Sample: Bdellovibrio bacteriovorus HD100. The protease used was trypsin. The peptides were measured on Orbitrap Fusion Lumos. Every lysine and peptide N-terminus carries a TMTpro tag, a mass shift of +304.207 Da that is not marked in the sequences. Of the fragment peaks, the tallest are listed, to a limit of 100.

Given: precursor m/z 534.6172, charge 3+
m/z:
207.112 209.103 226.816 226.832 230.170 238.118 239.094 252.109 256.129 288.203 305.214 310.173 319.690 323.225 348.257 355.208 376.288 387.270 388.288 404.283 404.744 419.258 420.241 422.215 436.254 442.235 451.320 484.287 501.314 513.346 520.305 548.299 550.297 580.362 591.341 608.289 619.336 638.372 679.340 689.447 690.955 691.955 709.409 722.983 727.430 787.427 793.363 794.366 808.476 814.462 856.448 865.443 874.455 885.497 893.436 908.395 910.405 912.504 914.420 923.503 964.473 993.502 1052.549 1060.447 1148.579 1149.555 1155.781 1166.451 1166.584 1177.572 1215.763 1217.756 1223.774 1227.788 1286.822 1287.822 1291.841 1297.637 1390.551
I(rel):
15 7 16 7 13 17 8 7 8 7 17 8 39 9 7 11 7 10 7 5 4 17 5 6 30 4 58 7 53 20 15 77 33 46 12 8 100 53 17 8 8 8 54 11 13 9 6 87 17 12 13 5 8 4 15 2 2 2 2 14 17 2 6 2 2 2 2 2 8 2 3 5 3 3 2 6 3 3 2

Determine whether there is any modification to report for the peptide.
No.

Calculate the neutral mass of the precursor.
From (m/z − 1.00728) × 3 we get 1600.830 Da.

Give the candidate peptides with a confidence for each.
MNEDVAHNVLR
Posterior probability: 0.99

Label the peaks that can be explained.
* 288.203 = y2
* 387.270 = y3
* 501.314 = y4
* 638.372 = y5
* 319.690 = y5++
* 709.409 = y6
* 355.208 = y6++
* 808.476 = y7
* 404.744 = y7++
* 923.503 = y8
* 1052.549 = y9
* 1166.584 = y10
* 436.254 = b1
* 550.297 = b2
* 679.340 = b3
* 794.366 = b4
* 893.436 = b5
* 964.473 = b6
* 608.289 = b8++
* 484.287 = y4-NH3
* 1148.579 = y10-H2O
* 1149.555 = y10-NH3
* 865.443 = a5
* 209.103 = internal AH
* 252.109 = internal HN
* 422.215 = internal VAHN
* 305.214 = cleaved tag
Probably mixed in: NEAPASFEK/3 at m/z 534.30, with y1 451.320, b2 548.299, y2 580.362, b3 619.336, y3 727.430, b5 787.427, y4 814.462, b6 874.455, y5 885.497